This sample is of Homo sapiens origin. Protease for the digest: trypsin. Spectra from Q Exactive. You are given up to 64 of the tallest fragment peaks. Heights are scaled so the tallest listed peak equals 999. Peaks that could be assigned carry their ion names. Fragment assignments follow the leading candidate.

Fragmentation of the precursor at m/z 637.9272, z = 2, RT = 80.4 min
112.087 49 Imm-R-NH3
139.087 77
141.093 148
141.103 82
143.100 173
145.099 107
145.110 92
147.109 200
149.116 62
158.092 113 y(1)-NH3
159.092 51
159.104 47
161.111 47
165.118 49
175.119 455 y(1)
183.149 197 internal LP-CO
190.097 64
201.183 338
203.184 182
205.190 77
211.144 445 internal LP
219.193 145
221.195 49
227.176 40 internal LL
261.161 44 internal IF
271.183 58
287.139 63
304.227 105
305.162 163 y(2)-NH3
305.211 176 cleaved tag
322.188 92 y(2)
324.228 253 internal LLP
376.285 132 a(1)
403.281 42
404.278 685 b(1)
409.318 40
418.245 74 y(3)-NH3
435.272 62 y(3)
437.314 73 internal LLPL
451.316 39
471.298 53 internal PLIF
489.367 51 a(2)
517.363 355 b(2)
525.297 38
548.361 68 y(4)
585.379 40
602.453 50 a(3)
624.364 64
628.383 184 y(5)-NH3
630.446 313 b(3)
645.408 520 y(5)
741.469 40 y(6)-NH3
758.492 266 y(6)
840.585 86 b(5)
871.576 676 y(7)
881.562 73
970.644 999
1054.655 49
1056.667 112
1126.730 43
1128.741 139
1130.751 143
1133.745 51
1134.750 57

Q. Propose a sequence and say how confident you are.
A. [iTRAQ8plex]-VLLPLIFR
Confidence: almost certain

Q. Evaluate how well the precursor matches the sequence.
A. The computed m/z is 637.9287; the error is therefore -2.4 ppm.